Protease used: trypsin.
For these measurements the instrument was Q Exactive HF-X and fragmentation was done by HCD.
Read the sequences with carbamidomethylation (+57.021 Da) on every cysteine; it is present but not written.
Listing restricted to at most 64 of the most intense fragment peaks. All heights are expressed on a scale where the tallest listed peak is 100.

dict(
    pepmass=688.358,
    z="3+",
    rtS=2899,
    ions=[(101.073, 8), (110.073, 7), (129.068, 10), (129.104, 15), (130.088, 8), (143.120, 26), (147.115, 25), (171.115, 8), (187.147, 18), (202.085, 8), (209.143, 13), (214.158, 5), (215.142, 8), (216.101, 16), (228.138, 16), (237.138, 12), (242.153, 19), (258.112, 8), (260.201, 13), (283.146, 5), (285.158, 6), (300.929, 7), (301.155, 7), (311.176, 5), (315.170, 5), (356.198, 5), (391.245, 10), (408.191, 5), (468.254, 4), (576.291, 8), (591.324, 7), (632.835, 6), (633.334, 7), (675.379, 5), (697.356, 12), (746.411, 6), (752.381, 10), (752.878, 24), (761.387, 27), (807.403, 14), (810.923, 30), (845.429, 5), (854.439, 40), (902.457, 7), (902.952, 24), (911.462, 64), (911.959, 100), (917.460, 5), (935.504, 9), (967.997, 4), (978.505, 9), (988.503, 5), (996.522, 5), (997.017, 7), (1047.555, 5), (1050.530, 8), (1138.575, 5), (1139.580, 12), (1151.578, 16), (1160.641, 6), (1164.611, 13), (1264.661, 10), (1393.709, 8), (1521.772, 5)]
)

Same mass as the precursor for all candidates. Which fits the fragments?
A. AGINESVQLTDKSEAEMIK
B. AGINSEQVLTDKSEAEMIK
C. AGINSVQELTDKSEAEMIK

Answer: C

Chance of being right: 99%
Peaks accounted for: a2 = 101.073; b2 = 129.068; y1-18 = 129.104; y1-17 = 130.088; int GI-28 = 143.120; y1 = 147.115; int GI = 171.115; int LT-28 = 187.147; int NS = 202.085; a3 = 214.158; int LT = 215.142; int IN = 228.138; b3 = 242.153; int QE = 258.112; y2 = 260.201; int NSV-18 = 283.146; int GIN = 285.158; int NSV = 301.155; int INS = 315.170; b4 = 356.198; y3 = 391.245; y8^2 = 468.254; y10^2 = 576.291; y5 = 591.324; y11^2 = 632.835; y11^2+i = 633.334; y12^2 = 697.356; y13-18^2 = 752.381; y13-17^2 = 752.878; y13^2 = 761.387; y7 = 807.403; y14^2 = 810.923; y15-18^2 = 845.429; y15^2 = 854.439; y16-18^2 = 902.457; y16-17^2 = 902.952; y16^2 = 911.462; y16^2+i = 911.959; y8 = 935.504; y17^2 = 967.997; y18^2 = 996.522; y18^2+i = 997.017; y9 = 1050.530; y10 = 1151.578; y11 = 1264.661; y12 = 1393.709; y13 = 1521.772